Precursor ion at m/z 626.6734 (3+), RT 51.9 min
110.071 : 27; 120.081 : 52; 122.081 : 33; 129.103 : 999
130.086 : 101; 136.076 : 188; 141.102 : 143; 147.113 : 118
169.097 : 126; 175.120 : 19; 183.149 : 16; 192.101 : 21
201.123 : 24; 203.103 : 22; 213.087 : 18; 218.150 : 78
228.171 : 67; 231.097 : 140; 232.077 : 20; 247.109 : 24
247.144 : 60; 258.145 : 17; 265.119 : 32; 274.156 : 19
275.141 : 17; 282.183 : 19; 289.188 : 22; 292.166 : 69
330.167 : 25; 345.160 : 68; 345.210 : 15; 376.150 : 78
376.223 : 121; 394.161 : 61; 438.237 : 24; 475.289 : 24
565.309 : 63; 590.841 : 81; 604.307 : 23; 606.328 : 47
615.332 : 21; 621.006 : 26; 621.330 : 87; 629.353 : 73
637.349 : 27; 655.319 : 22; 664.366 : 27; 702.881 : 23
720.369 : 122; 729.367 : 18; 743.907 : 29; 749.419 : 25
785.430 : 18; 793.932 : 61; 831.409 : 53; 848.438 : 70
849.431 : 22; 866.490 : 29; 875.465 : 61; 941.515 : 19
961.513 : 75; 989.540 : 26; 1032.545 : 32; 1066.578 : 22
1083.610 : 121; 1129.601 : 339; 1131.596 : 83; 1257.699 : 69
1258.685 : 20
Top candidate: KYTEVKPALQNMVSAAK (very likely)
Explained intensity: 81% | Bond coverage: 14 of 16 | Protein match: 5-methyltetrahydropteroyltriglutamate--homocysteine S-methyltransferase (ER69, A0A3Q7ILD3) | Taxon: Solanum lycopersicum | Neutral mass: 1876.998 Da | Order taken from the database: T3-V5
Interpreted peaks: 129.103 y1-H2O; 130.086 y1-NH3; 136.076 immonium Y; 141.102 int PA-CO; 147.113 y1; 169.097 int PA; 201.123 y2-NH3; 203.103 int TE-CO; 213.087 int TE-H2O; 218.150 y2; 228.171 int VK; 231.097 int TE; 247.109 int YT-H2O; 258.145 int VSA; 265.119 int YT; 274.156 b2-H2O; 275.141 b2-NH3; 282.183 int PAL; 289.188 y3; 292.166 b2; 330.167 int TEV; 345.160 int NMV; 376.150 int YTE-H2O; 376.223 y4; 394.161 int YTE; 475.289 y5; 565.309 y11^2; 606.328 y6; 621.006 parent-NH3^3; 621.330 b5; 629.353 y12^2; 655.319 int PALQNM; 720.369 y7; 749.419 b6; 793.932 y15^2; 831.409 y8-NH3; 848.438 y8; 875.465 y16^2; 961.513 y9; 1032.545 y10; 1129.601 y11; 1257.699 y12

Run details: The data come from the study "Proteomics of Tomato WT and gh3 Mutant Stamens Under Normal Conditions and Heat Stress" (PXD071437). The specimen is from Solanum lycopersicum. The sample: strain: Micro-Tom; material: stamens from 10 mm floral buds. Protein cleavage by trypsin. Instrument | Q Exactive.